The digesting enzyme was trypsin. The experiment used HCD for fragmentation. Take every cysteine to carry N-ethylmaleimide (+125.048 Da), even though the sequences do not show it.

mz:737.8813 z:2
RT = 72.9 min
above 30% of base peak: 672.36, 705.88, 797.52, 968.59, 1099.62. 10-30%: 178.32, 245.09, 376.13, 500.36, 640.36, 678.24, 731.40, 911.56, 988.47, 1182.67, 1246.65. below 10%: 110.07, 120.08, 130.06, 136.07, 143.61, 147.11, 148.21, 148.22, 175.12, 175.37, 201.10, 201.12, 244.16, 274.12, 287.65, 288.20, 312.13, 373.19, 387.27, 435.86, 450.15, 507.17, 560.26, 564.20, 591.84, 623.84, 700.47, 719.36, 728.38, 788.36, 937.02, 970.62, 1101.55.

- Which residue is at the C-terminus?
  Arginine, symbol R.

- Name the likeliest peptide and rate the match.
  MPM[Oxidation]MGNPTVLVLR (0.98)

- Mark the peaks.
  - y1, 175.12
- a2, 201.10
- int. TV, 201.12
- int. PM[Oxidation], 245.09
- y2, 288.20
- b3-CH4SO, 312.13
- b3, 376.13
- y3, 387.27
- int. M[Oxidation]MGN, 450.15
- y4, 500.36
- b4, 507.17
- b5, 564.20
- y11-CH4SO^2, 591.84
- y11^2, 623.84
- y12-CH4SO^2, 640.36
- y12^2, 672.36
- b6, 678.24
- y6, 700.47
- precursor-CH4SO^2, 705.88
- y7, 797.52
- y8, 911.56
- y9, 968.59
- y10, 1099.62
- y11-CH4SO, 1182.67
- y11, 1246.65

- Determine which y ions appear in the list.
  y1, y2, y3, y4, y6, y7, y8, y9, y10, y11 and y12.

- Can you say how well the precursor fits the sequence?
  The m/z should be 737.8826 in theory, so the error is -1.7 ppm.

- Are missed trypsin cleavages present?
  Zero missed sites.